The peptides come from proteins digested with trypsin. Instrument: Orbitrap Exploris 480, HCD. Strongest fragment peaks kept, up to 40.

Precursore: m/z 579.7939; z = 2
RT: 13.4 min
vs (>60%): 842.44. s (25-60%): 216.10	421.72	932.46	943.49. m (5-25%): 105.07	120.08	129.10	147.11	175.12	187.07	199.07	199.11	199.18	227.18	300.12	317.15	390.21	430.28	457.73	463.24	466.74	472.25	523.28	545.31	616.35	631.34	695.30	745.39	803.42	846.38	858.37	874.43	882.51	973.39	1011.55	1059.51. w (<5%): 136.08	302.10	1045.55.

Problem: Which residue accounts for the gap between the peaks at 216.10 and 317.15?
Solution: The step is 101.05; threonine (T) has residue mass 101.05 and matches it.

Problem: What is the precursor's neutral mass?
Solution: The neutral mass is 1157.573 Da, from (m/z − 1.00728) × 2.

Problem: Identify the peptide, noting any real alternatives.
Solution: SQTPEADALAR (confidence 99%)

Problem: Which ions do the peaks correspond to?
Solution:
y1: 175.12
y4: 430.28
y5: 545.31
y6: 616.35
y7: 745.39
y8: 842.44
y8^2+: 421.72
y9: 943.49
y9^2+: 472.25
b2: 216.10
b3: 317.15
y9-18^2+: 463.24
b2-17: 199.07
b3-17: 300.12
int(AD): 187.07
int(TP): 199.11

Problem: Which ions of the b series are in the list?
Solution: b2 and b3.